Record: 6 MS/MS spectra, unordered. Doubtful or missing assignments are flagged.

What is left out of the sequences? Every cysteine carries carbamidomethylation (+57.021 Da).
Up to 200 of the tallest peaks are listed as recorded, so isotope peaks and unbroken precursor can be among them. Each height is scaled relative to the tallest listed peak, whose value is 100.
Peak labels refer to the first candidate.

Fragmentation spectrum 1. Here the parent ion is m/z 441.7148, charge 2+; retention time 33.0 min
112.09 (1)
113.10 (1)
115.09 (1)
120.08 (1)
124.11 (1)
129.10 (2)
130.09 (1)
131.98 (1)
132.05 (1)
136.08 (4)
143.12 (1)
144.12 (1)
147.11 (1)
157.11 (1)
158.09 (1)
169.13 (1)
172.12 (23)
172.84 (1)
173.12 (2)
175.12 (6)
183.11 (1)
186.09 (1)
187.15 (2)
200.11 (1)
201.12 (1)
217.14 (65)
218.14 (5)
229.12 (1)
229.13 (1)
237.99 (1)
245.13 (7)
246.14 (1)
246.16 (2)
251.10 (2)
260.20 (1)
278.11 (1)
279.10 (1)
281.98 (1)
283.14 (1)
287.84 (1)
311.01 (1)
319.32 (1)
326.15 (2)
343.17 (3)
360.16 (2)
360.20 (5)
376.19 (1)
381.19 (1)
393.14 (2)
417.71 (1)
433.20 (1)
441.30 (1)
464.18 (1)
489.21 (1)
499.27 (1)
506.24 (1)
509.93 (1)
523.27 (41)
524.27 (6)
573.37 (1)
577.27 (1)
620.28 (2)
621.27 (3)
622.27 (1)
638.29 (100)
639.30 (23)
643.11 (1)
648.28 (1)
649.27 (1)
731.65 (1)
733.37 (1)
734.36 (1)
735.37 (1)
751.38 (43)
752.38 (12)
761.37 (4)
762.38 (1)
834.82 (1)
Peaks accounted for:
  175.12 y1+ +R
  246.16 y2+ +A
  360.20 y3+ +N
  523.27 y4+ +Y
  638.29 y5+ +D
  751.38 y6+ +L
  376.19 y6++
  245.13 b2+ +ML
  360.16 b3+ +D
  157.11 y1-H2O+
  158.09 y1-NH3+
  229.13 y2-NH3+
  343.17 y3-NH3+
  506.24 y4-NH3+
  620.28 y5-H2O+
  621.27 y5-NH3+
  733.37 y6-H2O+
  734.36 y6-NH3+
  217.14 a2+
  433.20 p-NH3++
  186.09 int(NA)
  251.10 int(DY-CO)
  278.11 int(YN)
  279.10 int(DY)
  393.14 int(DYN)
  464.18 int(DYNA)
  112.09 Imm-R-NH3
  136.08 Imm-Y
  218.14 a2+ isotope
  246.14 b2+ isotope
  524.27 y4+ isotope
  622.27 y5-NH3+ isotope
  639.30 y5+ isotope
  735.37 y6-NH3+ isotope
  752.38 y6+ isotope
Peptide: MLDYNAR
P(correct): 0.99
Precursor mass error: +9.6 ppm

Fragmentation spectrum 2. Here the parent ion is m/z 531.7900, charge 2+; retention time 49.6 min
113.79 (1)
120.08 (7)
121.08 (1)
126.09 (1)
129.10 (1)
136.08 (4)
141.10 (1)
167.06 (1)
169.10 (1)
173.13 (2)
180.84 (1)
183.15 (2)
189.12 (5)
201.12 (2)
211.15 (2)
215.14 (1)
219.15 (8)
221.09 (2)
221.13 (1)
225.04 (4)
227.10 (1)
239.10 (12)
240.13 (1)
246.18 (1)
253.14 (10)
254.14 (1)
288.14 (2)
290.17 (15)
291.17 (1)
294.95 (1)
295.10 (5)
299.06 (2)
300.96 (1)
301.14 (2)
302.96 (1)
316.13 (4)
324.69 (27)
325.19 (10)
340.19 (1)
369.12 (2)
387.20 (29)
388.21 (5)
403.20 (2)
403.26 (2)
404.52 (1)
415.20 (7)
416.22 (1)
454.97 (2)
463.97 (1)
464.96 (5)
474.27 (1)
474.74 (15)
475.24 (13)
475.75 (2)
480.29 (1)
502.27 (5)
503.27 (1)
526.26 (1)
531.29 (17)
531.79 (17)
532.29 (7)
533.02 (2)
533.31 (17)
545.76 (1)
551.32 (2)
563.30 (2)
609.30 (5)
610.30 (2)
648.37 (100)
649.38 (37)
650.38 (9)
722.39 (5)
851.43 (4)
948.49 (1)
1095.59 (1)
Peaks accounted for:
  201.12 y2-H2O+
Peptide: (carb)-APELPPVPVT
P(correct): 0.60
Runners-up: LPELFETGR selected as M+1 (prob. 0.05)

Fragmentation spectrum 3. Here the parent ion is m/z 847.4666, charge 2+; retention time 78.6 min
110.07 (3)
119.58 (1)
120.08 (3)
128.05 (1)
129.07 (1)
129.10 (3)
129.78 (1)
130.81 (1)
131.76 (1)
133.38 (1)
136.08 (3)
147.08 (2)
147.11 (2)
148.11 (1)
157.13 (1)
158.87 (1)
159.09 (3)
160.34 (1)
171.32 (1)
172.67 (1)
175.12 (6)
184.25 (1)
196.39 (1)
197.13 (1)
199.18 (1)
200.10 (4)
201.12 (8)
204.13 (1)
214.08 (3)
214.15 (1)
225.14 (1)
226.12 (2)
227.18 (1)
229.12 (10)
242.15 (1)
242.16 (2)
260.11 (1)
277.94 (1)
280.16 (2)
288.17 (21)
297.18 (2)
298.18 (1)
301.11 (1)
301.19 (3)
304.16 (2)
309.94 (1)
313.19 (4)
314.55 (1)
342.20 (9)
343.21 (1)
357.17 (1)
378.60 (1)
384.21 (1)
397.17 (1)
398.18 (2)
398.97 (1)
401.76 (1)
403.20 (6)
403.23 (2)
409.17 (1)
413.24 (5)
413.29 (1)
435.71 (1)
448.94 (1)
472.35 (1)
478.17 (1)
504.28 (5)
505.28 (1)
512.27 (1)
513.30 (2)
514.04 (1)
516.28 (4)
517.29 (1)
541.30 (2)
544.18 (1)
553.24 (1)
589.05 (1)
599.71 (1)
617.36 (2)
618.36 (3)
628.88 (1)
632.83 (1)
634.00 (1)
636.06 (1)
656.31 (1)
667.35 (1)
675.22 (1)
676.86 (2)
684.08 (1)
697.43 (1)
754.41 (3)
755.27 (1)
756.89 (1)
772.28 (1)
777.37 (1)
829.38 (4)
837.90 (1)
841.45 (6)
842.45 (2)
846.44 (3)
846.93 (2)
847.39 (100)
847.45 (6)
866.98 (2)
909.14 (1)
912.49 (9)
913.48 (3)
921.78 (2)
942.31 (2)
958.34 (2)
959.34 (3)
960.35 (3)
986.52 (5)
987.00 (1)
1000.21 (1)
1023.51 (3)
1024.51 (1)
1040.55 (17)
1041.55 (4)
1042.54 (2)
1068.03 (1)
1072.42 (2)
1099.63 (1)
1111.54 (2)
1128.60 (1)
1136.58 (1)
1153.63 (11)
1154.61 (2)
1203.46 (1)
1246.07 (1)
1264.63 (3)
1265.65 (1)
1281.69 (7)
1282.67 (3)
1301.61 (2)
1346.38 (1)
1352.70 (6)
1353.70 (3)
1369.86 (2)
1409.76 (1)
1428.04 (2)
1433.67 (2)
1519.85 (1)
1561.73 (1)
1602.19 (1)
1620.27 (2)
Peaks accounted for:
  175.12 y1+ +R
  304.16 y2+ +E
  403.23 y3+ +V
  504.28 y4+ +T
  617.36 y5+ +I
  754.41 y6+ +H
  841.45 y7+ +S
  912.49 y8+ +A
  1040.55 y9+ +Q
  1153.63 y10+ +I
  1281.69 y11+ +Q
  676.86 y12++ +A
  229.12 b2+ +DL
  342.20 b3+ +L
  413.24 b4+ +A
  541.30 b5+ +Q
  1023.51 y9-NH3+
  512.27 y9-NH3++
  632.83 y11-NH3++
  201.12 a2+
  513.30 a5+
  199.18 int(LL-CO)
  200.10 int(AQ)
  214.15 int(QI-CO)
  227.18 int(LL)
  242.15 int(QI)
  313.19 int(LAQ)
  110.07 Imm-H
  343.21 b3+ isotope
  1024.51 y9-NH3+ isotope
  1041.55 y9+ isotope
Peptide: DLLAQIQASHITVER
P(correct): 0.99
Precursor mass error: +1.6 ppm

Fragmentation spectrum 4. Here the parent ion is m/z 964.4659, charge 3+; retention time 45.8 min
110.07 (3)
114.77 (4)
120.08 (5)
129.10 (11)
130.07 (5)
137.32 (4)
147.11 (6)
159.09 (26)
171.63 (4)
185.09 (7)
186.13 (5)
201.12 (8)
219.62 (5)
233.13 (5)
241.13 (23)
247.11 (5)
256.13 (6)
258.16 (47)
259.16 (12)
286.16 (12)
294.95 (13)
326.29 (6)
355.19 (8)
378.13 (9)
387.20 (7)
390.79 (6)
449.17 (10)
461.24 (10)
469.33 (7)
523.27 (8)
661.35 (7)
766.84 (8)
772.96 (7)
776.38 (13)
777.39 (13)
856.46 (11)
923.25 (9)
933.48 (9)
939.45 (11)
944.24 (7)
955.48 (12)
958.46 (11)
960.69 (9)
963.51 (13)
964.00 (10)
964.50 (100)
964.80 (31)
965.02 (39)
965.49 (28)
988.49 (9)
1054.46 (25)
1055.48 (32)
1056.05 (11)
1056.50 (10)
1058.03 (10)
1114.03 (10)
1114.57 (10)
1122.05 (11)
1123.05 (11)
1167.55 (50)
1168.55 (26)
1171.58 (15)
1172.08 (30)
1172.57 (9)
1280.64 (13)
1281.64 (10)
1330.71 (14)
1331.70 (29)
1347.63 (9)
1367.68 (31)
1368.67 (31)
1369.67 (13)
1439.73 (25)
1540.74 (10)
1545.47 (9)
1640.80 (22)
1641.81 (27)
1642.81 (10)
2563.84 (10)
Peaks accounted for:
  147.11 y1+ +K
  461.24 y5+
  661.35 y7+ +TV
  776.38 y8+ +D
  939.45 y9+ +Y
  1054.46 y10+ +D
  1167.55 y11+ +L
  1280.64 y12+ +L
  1367.68 y13+ +S
  1640.80 y16+ +TTA
  1171.58 y21++
  449.17 b4+
  129.10 y1-H2O+
  958.46 p-H2O+++
  387.20 int(WVT)
  120.08 Imm-F
  159.09 Imm-W
  1055.48 y10+ isotope
  1168.55 y11+ isotope
  1172.08 y21++ isotope
  1281.64 y12+ isotope
  1641.81 y16+ isotope
  1642.81 y16+ 2nd isotope
Peptide: FADDTYPRWVTTASLLDYDTVAGADK
P(correct): 0.90
Precursor mass error: +3.4 ppm

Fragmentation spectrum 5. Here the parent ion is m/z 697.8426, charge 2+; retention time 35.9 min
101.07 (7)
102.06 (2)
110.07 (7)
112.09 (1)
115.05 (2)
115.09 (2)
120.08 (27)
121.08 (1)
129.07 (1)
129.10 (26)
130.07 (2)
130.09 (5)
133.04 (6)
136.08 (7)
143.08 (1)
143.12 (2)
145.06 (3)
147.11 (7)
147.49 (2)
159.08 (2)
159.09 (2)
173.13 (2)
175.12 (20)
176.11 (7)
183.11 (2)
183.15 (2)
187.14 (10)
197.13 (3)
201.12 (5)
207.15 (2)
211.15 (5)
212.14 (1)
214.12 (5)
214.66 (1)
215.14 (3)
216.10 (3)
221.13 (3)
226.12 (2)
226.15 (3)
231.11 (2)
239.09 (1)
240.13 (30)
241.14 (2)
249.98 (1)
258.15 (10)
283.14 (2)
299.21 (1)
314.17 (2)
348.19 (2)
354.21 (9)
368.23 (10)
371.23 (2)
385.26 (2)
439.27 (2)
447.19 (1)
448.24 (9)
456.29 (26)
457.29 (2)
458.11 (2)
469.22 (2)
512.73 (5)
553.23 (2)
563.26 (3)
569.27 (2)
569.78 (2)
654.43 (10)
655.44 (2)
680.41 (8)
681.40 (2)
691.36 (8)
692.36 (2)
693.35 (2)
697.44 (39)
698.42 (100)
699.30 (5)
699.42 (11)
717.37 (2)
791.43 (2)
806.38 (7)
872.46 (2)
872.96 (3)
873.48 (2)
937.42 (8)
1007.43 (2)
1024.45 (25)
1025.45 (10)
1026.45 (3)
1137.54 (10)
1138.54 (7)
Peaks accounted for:
  175.12 y1+ +R
  448.24 y3+ +CL
  563.26 y4+ +D
  691.36 y5+ +K
  806.38 y6+ +D
  937.42 y7+ +M
  469.22 y7++
  1024.45 y8+ +S
  512.73 y8++
  1137.54 y9+ +L
  569.27 y9++
  145.06 b1+ +(carb)-T
  258.15 b2+ +I
  371.23 b3+ +L
  1007.43 y8-NH3+
  240.13 b2-H2O+
  447.19 int(LSMD)
  112.09 Imm-R-NH3
  133.04 Imm-C(cam)
  241.14 b2-H2O+ isotope
  569.78 y9++ isotope
  692.36 y5+ isotope
  1025.45 y8+ isotope
  1026.45 y8+ 2nd isotope
Peptide: (carb)-TILSMDKDCLR
P(correct): 0.99
Precursor mass error: +0.9 ppm

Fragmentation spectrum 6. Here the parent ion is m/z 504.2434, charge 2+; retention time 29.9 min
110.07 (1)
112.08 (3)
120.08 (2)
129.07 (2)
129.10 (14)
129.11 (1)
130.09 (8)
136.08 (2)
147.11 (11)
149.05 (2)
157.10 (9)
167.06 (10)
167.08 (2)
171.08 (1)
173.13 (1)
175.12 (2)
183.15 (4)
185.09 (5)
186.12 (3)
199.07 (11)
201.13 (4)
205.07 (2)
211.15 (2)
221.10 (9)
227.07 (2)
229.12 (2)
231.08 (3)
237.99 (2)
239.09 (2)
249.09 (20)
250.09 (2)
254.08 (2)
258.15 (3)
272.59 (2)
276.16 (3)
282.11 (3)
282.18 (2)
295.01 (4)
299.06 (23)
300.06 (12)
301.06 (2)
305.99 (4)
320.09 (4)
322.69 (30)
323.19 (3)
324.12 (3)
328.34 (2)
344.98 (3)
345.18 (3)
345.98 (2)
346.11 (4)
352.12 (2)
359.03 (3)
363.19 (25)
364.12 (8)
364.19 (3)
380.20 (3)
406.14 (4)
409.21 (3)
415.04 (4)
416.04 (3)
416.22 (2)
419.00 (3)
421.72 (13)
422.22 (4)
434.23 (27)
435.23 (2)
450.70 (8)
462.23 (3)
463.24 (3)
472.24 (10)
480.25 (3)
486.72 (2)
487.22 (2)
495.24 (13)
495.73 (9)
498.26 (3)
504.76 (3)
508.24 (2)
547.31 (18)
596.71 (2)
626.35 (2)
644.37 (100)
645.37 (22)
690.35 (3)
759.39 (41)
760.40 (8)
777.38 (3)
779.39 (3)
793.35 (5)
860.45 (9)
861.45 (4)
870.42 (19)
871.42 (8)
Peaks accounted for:
  147.11 y1+ +K
  276.16 y2+ +E
  363.19 y3+ +S
  434.23 y4+ +A
  547.31 y5+ +L
  644.37 y6+ +P
  322.69 y6++
  759.39 y7+ +D
  380.20 y7++
  860.45 y8+ +T
  249.09 b2+ +M(ox)T
  364.12 b3+ +D
  129.10 y1-H2O+
  130.09 y1-NH3+
  258.15 y2-H2O+
  345.18 y3-H2O+
  416.22 y4-H2O+
  626.35 y6-H2O+
  421.72 y8-H2O++
  185.09 b2-CH4SO+
  231.08 b2-H2O+
  346.11 b3-H2O+
  221.10 a2+
  472.24 p-CH4SO++
  495.24 p-H2O++
  183.15 int(PL-CO)
  211.15 int(PL)
  282.18 int(PLA)
  498.26 int(PLASE)
  250.09 b2+ isotope
  323.19 y6++ isotope
  364.19 y3+ isotope
  422.22 y8-H2O++ isotope
  435.23 y4+ isotope
  645.37 y6+ isotope
  760.40 y7+ isotope
  861.45 y8+ isotope
Peptide: M(ox)TDPLASEK
P(correct): 0.99
Precursor mass error: +8.1 ppm

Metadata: Organism(s): Homo sapiens. Ion dissociation was performed by HCD.